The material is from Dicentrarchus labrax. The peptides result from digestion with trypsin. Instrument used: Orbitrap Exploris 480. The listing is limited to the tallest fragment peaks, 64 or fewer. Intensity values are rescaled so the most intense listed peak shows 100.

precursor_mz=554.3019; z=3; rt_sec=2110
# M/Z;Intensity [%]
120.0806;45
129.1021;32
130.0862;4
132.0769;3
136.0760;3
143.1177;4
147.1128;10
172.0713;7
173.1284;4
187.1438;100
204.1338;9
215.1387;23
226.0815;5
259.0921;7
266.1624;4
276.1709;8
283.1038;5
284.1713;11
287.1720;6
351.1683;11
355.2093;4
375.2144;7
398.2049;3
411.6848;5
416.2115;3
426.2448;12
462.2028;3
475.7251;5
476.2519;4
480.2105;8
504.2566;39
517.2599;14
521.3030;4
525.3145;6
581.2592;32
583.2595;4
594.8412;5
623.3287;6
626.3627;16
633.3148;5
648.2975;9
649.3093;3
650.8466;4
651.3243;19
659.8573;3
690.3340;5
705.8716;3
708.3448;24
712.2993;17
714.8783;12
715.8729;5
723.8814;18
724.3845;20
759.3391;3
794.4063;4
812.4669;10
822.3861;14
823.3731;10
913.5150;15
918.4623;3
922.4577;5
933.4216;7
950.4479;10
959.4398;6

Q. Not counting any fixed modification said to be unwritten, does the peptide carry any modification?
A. No, there is none to report.

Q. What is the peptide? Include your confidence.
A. TLEEFKTSVTVAAHK
Estimated confidence: confident

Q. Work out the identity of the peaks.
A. 147.1128 is y1, 284.1713 is y2, 355.2093 is y3, 426.2448 is y4, 525.3145 is y5, 626.3627 is y6, 812.4669 is y8, 913.5150 is y9, 521.3030 is y10++, 594.8412 is y11++, 723.8814 is y13++, 215.1387 is b2, 129.1021 is y1-H2O, 130.0862 is y1-NH3, 266.1624 is y2-H2O, 650.8466 is y12-NH3++, 714.8783 is y13-H2O++, 416.2115 is b7-H2O++, 918.4623 is b8-H2O, 187.1438 is a2, 259.0921 is int. EE, 276.1709 is int. FK, 120.0806 is imm F, 724.3845 is y13++ 13C
Further peaks fit a co-eluting peptide: RFAEFGNQMTEM(+15.99)GK (3+, m/z 554.59): 204.1338 is y2, 351.1683 is y3, 375.2144 is b3, 480.2105 is y4, 504.2566 is b4, 581.2592 is y5, 651.3243 is b5, 708.3448 is b6, 712.2993 is y6, 822.3861 is b7, 950.4479 is b8